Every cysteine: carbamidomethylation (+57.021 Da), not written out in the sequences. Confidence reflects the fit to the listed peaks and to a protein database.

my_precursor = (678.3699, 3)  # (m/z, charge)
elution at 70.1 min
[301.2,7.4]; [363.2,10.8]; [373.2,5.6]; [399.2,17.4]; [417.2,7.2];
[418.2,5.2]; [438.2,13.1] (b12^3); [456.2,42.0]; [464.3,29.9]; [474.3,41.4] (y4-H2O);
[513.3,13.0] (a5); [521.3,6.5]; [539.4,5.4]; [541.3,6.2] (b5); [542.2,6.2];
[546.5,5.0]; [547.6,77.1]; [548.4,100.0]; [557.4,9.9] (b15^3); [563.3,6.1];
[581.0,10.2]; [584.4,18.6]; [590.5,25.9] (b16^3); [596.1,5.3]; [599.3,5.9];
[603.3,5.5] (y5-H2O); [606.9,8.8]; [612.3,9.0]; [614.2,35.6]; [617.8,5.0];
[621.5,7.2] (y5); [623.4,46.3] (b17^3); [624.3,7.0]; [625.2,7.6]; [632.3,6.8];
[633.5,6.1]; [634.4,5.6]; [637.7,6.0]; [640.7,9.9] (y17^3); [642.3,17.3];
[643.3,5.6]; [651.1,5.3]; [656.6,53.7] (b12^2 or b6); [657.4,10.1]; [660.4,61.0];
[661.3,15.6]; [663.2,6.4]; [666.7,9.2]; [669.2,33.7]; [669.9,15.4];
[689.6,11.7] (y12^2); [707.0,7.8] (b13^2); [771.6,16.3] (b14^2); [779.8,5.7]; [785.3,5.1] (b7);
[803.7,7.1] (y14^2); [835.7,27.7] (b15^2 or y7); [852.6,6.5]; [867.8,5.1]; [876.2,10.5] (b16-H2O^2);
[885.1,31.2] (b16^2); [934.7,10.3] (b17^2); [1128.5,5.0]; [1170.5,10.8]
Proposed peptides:
  IGEKLDEREAGITEKVVF, 99%
PTMs: none; Formula: C90H149N23O30; Calculated monoisotopic mass: 2032.0841 Da; Error: +1.9 ppm; Matched intensity: 35%; Source protein: Triosephosphate isomerase (TPI1, P60174); Taxon: Homo sapiens; Order not fixed by the main ion series: G2-K4, R8-I12

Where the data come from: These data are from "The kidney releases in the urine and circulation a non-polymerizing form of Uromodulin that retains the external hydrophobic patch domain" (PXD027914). The sample is from Homo sapiens. Conditions of this sample: method: Orbitrap Fusion Lumos, chymotrypsin digest, CID. Proteolytic enzyme: chymotrypsin. Note that fragmentation was by CID. Fragment tolerance: 0.5 m/z.